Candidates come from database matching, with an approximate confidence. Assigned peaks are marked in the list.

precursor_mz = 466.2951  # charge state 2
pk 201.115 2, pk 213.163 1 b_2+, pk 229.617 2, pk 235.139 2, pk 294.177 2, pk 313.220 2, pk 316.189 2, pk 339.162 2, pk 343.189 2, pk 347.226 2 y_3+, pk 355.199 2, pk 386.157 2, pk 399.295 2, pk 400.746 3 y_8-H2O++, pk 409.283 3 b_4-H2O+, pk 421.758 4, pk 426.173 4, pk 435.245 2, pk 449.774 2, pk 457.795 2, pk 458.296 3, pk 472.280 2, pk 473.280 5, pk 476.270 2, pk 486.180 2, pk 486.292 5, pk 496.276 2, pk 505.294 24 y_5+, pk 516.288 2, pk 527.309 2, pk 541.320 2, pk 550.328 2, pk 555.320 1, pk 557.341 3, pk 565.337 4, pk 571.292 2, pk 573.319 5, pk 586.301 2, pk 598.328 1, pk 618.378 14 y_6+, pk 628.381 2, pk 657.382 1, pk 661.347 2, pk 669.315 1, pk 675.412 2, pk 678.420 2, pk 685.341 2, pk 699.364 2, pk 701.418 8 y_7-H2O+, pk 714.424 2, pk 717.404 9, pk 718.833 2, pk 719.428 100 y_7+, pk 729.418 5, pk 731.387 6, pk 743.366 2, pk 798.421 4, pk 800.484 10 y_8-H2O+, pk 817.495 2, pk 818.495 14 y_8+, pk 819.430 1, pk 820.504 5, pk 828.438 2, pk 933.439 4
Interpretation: LVTLTGLSK (prob. 99%)
Modifications: none | Molecular formula: C42H78N10O13 | Theoretical neutral mass: 930.5750 Da | Precursor error: +0.7 ppm | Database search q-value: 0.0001 | Source protein: Chloride channel protein, CIC family (SAMN05444388_11427, A0A1M5UKB4) | Location: 371-379 | Species: Flavobacterium johnsoniae | Stretches of unproven order: T5-G6, L7-K9

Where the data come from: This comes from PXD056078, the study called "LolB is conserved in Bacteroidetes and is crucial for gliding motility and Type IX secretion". The sample analysed here came from Flavobacterium johnsoniae. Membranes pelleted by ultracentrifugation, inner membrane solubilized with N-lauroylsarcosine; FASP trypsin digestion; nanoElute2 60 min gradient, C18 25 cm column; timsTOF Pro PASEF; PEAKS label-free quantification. The sample was digested using trypsin. MS used: timsTOF Pro.